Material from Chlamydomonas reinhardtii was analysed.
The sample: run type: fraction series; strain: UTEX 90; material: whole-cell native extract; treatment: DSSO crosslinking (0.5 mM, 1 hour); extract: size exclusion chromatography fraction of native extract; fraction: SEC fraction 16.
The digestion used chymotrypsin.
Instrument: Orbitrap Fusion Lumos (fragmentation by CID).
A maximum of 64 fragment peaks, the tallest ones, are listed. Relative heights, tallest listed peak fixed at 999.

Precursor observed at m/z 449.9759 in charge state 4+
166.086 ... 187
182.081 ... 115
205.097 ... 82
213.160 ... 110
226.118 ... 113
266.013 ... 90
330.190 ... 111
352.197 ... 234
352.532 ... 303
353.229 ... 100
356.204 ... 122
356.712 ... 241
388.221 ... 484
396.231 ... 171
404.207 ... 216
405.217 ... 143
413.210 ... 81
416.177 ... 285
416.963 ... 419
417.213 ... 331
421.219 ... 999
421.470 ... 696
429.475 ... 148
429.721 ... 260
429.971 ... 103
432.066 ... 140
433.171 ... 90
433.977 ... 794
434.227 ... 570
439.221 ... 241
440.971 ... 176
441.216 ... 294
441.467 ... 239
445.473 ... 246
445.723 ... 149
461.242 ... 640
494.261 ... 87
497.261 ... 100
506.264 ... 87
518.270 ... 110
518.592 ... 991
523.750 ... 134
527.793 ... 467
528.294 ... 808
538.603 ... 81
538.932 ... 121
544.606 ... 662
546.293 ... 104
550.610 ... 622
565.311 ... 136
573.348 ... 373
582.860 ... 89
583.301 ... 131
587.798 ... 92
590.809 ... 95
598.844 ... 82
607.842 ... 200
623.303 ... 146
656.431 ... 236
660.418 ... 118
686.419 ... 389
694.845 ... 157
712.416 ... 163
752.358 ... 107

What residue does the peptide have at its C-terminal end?
Phenylalanine (F).

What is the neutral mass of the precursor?
M = (m/z − 1.00728) × 4 = 1795.874 Da.

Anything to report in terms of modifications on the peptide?
Yes, the peptide is modified: oxidation on M8.

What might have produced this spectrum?
DKGDVERM(+15.99)VKEAEKF - 99%

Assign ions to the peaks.
y1 at 166.086; b2-H2O at 226.118; y3-H2O at 405.217; b4 at 416.177; y14^4+ at 421.219; y14^4+ iso1 at 421.470; parent-CH4SO^4+ at 433.977; parent-CH4SO^4+ iso1 at 434.227; parent-H2O^4+ at 445.473; parent-NH3^4+ at 445.723; y11^3+ at 461.242; y4 at 494.261; y13^3+ at 518.592; b9^2+ at 523.750; b14^3+ at 544.606; b10^2+ at 587.798; y5 at 623.303; b13^2+ at 752.358